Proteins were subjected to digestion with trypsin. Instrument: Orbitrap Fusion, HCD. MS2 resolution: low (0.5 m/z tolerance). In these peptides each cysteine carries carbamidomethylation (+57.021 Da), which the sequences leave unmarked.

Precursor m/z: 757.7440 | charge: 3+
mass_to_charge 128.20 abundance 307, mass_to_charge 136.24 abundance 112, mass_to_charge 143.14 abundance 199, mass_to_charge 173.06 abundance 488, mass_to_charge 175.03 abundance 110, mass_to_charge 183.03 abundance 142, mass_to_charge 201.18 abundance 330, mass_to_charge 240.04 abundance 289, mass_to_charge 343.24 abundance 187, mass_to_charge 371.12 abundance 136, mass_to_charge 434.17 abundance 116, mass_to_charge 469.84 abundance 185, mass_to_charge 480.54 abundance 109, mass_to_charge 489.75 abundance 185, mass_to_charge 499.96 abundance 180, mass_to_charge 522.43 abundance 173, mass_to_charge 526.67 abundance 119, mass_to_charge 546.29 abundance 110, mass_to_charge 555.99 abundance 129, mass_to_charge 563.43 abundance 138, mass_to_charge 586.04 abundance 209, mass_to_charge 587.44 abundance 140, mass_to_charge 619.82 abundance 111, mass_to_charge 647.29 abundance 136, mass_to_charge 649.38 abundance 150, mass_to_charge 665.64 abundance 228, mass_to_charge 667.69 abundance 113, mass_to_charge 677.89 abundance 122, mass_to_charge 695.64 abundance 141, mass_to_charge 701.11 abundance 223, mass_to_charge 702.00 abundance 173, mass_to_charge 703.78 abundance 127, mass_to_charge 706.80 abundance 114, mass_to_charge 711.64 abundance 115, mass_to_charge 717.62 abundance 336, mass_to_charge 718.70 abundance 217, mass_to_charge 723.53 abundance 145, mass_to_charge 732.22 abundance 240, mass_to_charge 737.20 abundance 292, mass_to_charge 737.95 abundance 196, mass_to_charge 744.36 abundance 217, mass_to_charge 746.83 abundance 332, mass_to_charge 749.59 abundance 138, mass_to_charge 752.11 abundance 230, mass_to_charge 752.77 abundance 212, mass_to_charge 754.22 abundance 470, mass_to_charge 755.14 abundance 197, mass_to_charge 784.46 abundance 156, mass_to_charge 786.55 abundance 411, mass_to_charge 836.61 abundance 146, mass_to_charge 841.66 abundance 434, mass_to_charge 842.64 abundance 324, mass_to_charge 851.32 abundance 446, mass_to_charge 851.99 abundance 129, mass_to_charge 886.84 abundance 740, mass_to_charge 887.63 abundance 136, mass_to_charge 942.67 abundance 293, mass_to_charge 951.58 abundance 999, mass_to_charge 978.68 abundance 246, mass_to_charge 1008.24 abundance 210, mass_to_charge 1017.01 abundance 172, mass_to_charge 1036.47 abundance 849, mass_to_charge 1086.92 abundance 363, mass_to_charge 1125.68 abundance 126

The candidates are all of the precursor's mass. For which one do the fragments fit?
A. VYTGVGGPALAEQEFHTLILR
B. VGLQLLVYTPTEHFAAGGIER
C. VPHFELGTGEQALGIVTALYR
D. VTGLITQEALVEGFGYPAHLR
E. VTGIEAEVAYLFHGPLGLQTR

Choose E, VTGIEAEVAYLFHGPLGLQTR. Matched b and y ions stand at 4 for A, 4 for B, 9 for C, 8 for D and 19 for E.

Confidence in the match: 0.99
Fragment ions: 175.03 y1, 784.46 y7, 841.66 y8, 978.68 y9, 1125.68 y10, 563.43 y10++, 619.82 y11++, 737.20 y13++, 786.55 y14++, 851.32 y15++, 886.84 y16++, 1036.47 y19++, 1086.92 y20++, 201.18 b2, 647.29 b12++, 744.36 b14++, 173.06 a2, 752.11 precursor-H2O+++, 136.24 Y immonium